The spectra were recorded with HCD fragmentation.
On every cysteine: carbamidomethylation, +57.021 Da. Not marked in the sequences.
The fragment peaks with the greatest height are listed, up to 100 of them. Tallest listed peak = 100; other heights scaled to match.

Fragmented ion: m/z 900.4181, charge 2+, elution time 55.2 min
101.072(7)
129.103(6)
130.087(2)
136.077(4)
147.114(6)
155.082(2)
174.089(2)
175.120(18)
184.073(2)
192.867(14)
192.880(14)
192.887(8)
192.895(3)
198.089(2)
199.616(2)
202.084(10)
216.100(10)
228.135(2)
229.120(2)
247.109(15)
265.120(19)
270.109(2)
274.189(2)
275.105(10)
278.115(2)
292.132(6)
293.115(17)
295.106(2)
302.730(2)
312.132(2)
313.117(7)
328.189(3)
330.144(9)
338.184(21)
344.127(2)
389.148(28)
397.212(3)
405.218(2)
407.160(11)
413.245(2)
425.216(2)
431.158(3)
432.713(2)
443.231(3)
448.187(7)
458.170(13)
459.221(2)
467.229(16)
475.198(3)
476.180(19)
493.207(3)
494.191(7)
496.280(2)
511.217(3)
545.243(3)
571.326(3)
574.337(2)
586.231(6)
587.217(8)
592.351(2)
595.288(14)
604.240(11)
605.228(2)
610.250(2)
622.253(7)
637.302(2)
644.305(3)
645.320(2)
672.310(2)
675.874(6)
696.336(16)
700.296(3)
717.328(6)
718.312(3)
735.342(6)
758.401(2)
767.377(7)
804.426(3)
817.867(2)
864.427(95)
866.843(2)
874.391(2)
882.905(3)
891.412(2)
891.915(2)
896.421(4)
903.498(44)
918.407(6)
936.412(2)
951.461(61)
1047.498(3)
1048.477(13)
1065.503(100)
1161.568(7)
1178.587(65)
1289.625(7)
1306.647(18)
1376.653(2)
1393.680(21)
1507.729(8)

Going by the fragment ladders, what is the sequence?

Precursor m/z = 900.4181, charge = 2+, neutral mass = 1798.822 Da.

For the y series, read from the C-terminus and start from water plus a proton (19.018):
y1 175.120: +156.102 = R
y2 338.184: +163.064 = Y
y3 467.229: +129.045 = E
y4 595.288: +128.059 = Q
y5 696.336: +101.048 = T
y6 767.377: +71.041 = A
y7 864.427: +97.050 = P
y8 951.461: +87.034 = S
y9 1065.503: +114.042 = N
y10 1178.587: +113.084 = L/I
y11 1306.647: +128.060 = Q
y12 1393.680: +87.033 = S
y13 1507.729: +114.049 = N
Mass difference, last y ion to MH+: 292.10 = a mass that would fit E + Y

b series | from N-terminus | start H+ (1.007):
b2 293.115: +292.108 = a mass that would fit E + Y
b3 407.160: +114.045 = N
b4 494.191: +87.031 = S
b5 622.253: +128.062 = Q
b6 735.342: +113.089 = L/I
b8 936.412: +201.070 = a mass that would fit N + S

Reading, N- to C-terminus: [292.108]NSQLNSPATQEYR (unresolved stretches are given as masses). Leu and Ile weigh the same, so both are written L.

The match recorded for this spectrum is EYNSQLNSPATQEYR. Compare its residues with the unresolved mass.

- EY: calculated 292.106, observed 292.108
Calculated mass 1798.812 Da; observed 1798.822 Da.

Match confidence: 0.99
Ion assignments: y1 175.12, y2 338.18, y3 467.23, y4 595.29, y5 696.34, y6 767.38, y7 864.43, y7 2+ 432.71, y8 951.46, y9 1065.50, y10 1178.59, y11 1306.65, y12 1393.68, y13 1507.73, b2 293.12, b3 407.16, b4 494.19, b5 622.25, b6 735.34, b8 936.41, y9-H2O 1047.50, y9-NH3 1048.48, y10-NH3 1161.57, y11-NH3 1289.63, y11-NH3 2+ 645.32, y12-NH3 1376.65, b2-H2O 275.11, b3-H2O 389.15, b4-H2O 476.18, b5-H2O 604.24, b5-NH3 605.23, b6-H2O 717.33, b6-NH3 718.31, b8-H2O 918.41, a2 265.12, parent-H2O 2+ 891.41, internal NS-CO 174.09, internal NS-H2O 184.07, internal SQ-H2O 198.09, internal NS 202.08, internal SQ 216.10, internal LN 228.14, internal YN 278.12, internal NSQ-H2O 312.13, internal NSQ 330.14, internal NSQL 443.23, internal YNSQ 493.21, Imm-Q 101.07, Imm-Y 136.08, parent-H2O 2+ iso1 891.92